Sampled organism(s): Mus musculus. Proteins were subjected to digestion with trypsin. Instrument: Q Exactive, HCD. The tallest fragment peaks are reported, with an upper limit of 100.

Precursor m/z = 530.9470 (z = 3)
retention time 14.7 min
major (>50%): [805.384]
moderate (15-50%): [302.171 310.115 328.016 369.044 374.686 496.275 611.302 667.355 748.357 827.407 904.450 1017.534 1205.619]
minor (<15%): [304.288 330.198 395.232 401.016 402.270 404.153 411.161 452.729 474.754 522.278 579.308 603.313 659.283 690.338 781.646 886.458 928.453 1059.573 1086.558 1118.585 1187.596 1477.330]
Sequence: AWKSTLVGHDTFTK, probability 99%
PTMs: none; Elemental formula: C73H111N19O21; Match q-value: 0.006; Source protein: Streptavidin (P22629); Position in protein: 143-156; Taxon: Streptomyces avidinii; Cleavage: one end was not made by the enzyme; Stretches of unproven order: A1-W2, F12-K14
Ions assigned: y3 395.232, y4 496.275, y5 611.302, y6 748.357, y6++ 374.686, y7 805.384, y8 904.450, y8++ 452.729, y9 1017.534, y10 1118.585, y11 1205.619, y11++ 603.313, y12++ 667.355, y11-H2O 1187.596, int(STL) 302.171, int(GHD) 310.115, int(GHDT) 411.161